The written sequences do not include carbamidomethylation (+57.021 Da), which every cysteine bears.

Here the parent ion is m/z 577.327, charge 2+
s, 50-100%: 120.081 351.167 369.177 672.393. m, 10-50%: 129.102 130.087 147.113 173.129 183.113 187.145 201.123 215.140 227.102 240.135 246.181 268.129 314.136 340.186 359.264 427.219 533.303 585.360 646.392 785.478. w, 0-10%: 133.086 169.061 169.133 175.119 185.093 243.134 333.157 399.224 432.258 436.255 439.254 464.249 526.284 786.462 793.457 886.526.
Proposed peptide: [Gln->pyro-Glu]-QGVTLSPELVK (firm)
Elemental formula: C52H88N12O17 | Matched intensity: 82% | Bonds covered: 8 of 10 | Protein: ABC transporter substrate-binding protein (H16_A1399, Q0KBT6) | Location: 308-318 | Observed mass: 1152.639 Da
Explained peaks: 129.10 (y1-H2O), 130.09 (y1-NH3), 147.11 (y1), 169.06 (b2), 173.13 (int(VT-CO)), 183.11 (int(VT-H2O)), 185.09 (int(SP)), 187.15 (int(TL-CO)), 201.12 (int(VT)), 215.14 (int(TL)), 227.10 (int(PE)), 240.14 (a3), 243.13 (int(EL)), 246.18 (y2), 268.13 (b3), 314.14 (int(SPE)), 340.19 (int(PEL)), 351.17 (b4-H2O), 359.26 (y3), 369.18 (b4), 399.22 (int(TLSP)), 427.22 (int(LSPE)), 439.25 (int(PELV)), 464.25 (b5-H2O), 585.36 (y5), 672.39 (y6), 785.48 (y7), 886.53 (y8)

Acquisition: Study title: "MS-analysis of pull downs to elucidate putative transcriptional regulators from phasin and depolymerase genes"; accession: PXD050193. Biological source: Cupriavidus necator H16. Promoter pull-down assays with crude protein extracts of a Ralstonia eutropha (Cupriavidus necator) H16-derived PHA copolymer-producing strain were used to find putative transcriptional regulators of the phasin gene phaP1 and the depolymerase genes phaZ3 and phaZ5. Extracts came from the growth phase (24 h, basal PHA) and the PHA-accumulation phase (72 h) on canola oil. Recorded for this sample: strain: Re2058/pCB113 (derived from H16); material: promoter pull-down eluate from crude protein extract; medium: mineral salts medium with canola oil and urea; treatment: promoter DNA pull-down. Protein cleavage by trypsin. Measurements were performed with Q Exactive HF as the instrument. Processing: isotope clusters collapsed and converted to charge 1; other peaks left as measured.